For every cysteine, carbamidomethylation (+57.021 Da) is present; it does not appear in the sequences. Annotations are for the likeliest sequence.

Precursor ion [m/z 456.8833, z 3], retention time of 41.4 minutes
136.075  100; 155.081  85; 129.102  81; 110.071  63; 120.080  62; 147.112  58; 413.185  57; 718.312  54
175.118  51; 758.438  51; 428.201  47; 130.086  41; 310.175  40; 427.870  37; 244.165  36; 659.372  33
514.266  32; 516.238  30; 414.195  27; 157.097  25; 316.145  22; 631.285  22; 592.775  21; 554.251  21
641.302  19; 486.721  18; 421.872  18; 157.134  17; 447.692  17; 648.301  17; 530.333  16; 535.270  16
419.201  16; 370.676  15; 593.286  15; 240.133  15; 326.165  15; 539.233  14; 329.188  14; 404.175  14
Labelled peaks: y1 +K (147.112); y2 +Y (310.175); y4 +GF (514.266); y5 2+ +H (326.165); y9 2+ (592.775); y10 2+ +P (641.302); y10 3+ (427.870); b6 (718.312); y1-H2O (129.102); y1-NH3 (130.086); b8-H2O 2+ (447.692); a2 (157.097); DRF internal (419.201); PDRFD internal (631.285); immonium H (110.071); immonium F (120.080); immonium Y (136.075); y10 3+ M+1 (428.201)
Top hit: SPDRFDHGFYK (99%)
Chemical formula: C63H85N17O18
Theoretical neutral mass: 1367.6258 Da
Bond coverage: 6 of 10
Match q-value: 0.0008
Neutral mass: 1367.628 Da
Residues whose order the peaks leave open: D3-D6, G8-F9

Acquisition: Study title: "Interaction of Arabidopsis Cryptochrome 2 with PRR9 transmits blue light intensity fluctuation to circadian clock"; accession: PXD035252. Source organism: Arabidopsis thaliana. The protease used was trypsin. Recorded with HCD fragmentation (instrument: Orbitrap Fusion Lumos).